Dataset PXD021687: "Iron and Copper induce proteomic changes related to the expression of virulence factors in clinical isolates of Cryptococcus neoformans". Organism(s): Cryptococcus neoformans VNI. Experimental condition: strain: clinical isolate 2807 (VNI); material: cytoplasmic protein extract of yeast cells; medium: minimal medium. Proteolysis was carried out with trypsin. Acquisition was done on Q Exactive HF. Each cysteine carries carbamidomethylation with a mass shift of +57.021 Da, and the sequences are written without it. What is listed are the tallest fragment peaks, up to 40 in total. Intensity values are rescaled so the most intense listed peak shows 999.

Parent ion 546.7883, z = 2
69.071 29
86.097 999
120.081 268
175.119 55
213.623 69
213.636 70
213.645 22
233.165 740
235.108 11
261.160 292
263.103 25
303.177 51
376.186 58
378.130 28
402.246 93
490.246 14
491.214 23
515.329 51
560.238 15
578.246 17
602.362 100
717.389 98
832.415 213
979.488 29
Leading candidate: IFDDSLVQR
Match probability: 99%
PTMs: none; Elemental formula: C48H77N13O16; Calculated mass: 1091.5611 Da; Intensity explained: 94%; Cleavages seen: 8 of 8; Taxon: Cryptococcus neoformans; Neutral mass: 1091.562 Da
Ions assigned:
| m/z | ion |
|---|---|
| 86.10 | imm(L/I) |
| 120.08 | imm(F) |
| 175.12 | y1 |
| 233.17 | a2 |
| 235.11 | internal FD-28 |
| 261.16 | b2 |
| 263.10 | internal FD |
| 303.18 | y2 |
| 376.19 | b3 |
| 378.13 | internal FDD |
| 402.25 | y3 |
| 490.25 | y8(2+) |
| 491.21 | b4 |
| 515.33 | y4 |
| 560.24 | b5-18 |
| 578.25 | b5 |
| 602.36 | y5 |
| 717.39 | y6 |
| 832.42 | y7 |
| 979.49 | y8 |